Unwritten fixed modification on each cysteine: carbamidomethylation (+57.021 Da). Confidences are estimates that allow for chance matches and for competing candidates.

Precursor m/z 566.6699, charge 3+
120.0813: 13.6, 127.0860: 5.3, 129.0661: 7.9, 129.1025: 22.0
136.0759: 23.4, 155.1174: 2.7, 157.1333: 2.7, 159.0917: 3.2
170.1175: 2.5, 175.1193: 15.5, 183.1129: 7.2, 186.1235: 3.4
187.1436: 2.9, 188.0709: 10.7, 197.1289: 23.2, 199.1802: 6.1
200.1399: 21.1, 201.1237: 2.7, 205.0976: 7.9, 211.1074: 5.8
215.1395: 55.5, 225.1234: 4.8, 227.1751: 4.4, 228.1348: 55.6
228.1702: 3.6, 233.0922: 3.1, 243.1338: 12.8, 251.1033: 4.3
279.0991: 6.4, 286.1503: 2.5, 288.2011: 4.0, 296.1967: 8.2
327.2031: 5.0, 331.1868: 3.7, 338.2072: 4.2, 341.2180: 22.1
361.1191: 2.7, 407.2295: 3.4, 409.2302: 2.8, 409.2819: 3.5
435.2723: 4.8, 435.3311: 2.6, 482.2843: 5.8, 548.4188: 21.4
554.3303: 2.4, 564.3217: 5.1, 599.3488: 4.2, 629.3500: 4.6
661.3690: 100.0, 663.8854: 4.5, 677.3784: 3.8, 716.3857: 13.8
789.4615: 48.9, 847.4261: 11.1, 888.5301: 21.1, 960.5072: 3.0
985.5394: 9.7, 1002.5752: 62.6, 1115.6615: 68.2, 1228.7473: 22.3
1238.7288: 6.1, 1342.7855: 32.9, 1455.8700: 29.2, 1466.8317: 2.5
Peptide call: EILNILNVKPEFLR
Confidence in the match: 0.99
Modifications: none; Formula: C79H132N20O21; Theoretical neutral mass: 1696.9876 Da; Share of listed intensity explained: 71%; Bonds covered: 12 of 13; Neutral mass: 1696.988 Da; Residues the ladder does not order: E1-I2
Fragment annotation:
- 120.0813: immonium F
- 175.1193: y1
- 199.1802: internal IL-28
- 200.1399: internal LN-28
- 215.1395: a2
- 225.1234: b2-18
- 227.1751: internal IL
- 228.1348: internal LN
- 228.1702: internal VK
- 243.1338: b2
- 288.2011: y2
- 327.2031: internal LNV
- 331.1868: y5^2+
- 338.2072: b3-18
- 341.2180: internal ILN
- 435.2723: y3
- 564.3217: y4
- 661.3690: y5
- 789.4615: y6
- 888.5301: y7
- 985.5394: y8-17
- 1002.5752: y8
- 1115.6615: y9
- 1228.7473: y10
- 1342.7855: y11
- 1455.8700: y12

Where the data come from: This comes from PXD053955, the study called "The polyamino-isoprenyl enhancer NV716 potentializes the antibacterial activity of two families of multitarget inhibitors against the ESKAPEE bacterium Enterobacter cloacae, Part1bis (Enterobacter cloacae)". The sample was taken from Enterobacter cloacae. Recorded for this sample: strain: ATCC 23355; material: cell lysate; extract: streptavidin enrichment of click-labelled proteins. Protease used: trypsin. Data acquired on Q Exactive Plus. Fragments with a clear isotope pattern were recalculated as singly charged ions.